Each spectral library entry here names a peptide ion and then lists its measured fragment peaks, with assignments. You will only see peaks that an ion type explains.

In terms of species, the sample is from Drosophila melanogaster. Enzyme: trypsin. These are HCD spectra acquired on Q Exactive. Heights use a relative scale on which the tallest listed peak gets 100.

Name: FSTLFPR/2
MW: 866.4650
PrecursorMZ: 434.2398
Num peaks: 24
112.087 1 immonium R-NH3
120.081 100 immonium F
158.093 3 y1-NH3
175.119 17 y1
187.144 25 internal-TL-CO
189.087 1 internal-ST
197.128 3 internal-TL-H2O
207.113 19 a2
215.139 6 internal-TL
217.098 5 b2-H2O
217.134 8 internal-FP-CO
233.165 3 internal-LF-CO
235.107 6 b2
245.128 10 internal-FP
255.145 15 y2-NH3
261.160 4 internal-LF
272.171 14 y2
318.146 3 b3-H2O
402.211 3 y3-NH3
419.240 20 y3
532.324 15 y4
633.373 24 y5
702.395 3 y6-H2O
720.404 20 y6
Confidence in the match: confident

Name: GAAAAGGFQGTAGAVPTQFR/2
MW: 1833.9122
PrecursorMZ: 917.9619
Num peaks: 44
101.071 9 a2
120.081 14 immonium F
129.066 10 b2
143.081 6 internal-AA
169.133 10 internal-VP-CO
175.119 17 y1
186.087 5 internal-QG
197.128 7 internal-VP
200.102 33 b3
214.118 3 internal-AAA
243.145 11 a4
257.123 6 internal-AAGG
271.139 26 b4
276.134 4 internal-FQ
305.160 6 y2-NH3
314.182 8 a5
322.186 7 y2
327.166 4 internal-PTQ
333.155 4 internal-GFQ
342.176 7 b5
399.199 4 b6
438.210 3 b7-H2O
450.246 4 y3
456.224 6 b7
551.293 4 y4
585.278 5 b8-H2O
603.288 6 b8
631.320 13 y5-NH3
648.345 100 y5
713.338 3 b9-H2O
731.337 3 b9
747.415 17 y6
818.460 6 y7
875.467 35 y8
946.508 23 y9
1047.554 13 y10
1086.556 4 y11-H2O
1104.577 45 y11
1214.625 4 y12-H2O
1215.620 8 y12-NH3
1232.635 22 y12
1379.697 10 y13
1436.724 10 y14
1493.746 24 y15
Confidence in the match: confident